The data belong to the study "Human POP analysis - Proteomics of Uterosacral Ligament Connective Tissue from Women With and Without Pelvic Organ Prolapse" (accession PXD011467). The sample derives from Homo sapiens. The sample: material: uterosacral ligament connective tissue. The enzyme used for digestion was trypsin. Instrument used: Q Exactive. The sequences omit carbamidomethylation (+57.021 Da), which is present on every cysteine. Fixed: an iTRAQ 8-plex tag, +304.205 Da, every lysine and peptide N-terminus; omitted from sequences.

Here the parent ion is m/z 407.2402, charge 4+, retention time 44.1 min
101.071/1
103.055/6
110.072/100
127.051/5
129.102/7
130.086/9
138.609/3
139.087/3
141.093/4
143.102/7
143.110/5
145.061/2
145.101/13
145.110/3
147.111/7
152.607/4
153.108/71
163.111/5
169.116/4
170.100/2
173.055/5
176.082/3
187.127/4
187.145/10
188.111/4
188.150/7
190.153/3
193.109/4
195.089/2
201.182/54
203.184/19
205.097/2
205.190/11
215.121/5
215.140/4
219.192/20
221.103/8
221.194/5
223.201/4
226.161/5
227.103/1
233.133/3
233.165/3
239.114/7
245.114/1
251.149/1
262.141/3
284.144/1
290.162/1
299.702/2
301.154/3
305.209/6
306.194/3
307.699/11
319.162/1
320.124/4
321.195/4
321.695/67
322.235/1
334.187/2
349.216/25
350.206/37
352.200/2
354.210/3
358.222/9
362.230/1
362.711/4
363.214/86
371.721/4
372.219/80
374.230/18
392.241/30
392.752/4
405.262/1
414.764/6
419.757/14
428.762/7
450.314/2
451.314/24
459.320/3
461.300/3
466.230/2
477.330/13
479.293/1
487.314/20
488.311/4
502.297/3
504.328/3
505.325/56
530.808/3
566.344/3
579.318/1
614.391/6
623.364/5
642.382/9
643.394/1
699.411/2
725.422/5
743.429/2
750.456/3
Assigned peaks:
y1: 451.314
y1(2+): 226.161
y2: 566.344
y3: 623.364
b1: 392.241
b2: 505.325
b3: 642.382
b3(2+): 321.695
b4: 743.429
b4(2+): 372.219
b5(2+): 428.762
b6(2+): 502.297
b7(2+): 530.808
b2-H2O: 487.314
b4-H2O: 725.422
b4-H2O(2+): 363.214
b5-H2O(2+): 419.757
b8-H2O(2+): 579.318
a2: 477.330
a3: 614.391
internal-GD-CO: 145.061
internal-GD: 173.055
internal-TL-CO: 187.145
internal-FG: 205.097
internal-TL: 215.140
internal-HT-H2O: 221.103
internal-HT: 239.114
internal-LH: 251.149
internal-FGD: 320.124
imm. H: 110.072
whole tag: 305.209
Best hit: SLHTLFGDK
Assignment confidence: very high
Mods: only the fixed ones
Formula: C60[13C]14H120N18[15N]2O20
Calculated mass: 1624.9398 Da
Explained intensity: 55%
Bonds covered: 8 of 8
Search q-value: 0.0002
Taxon: Homo sapiens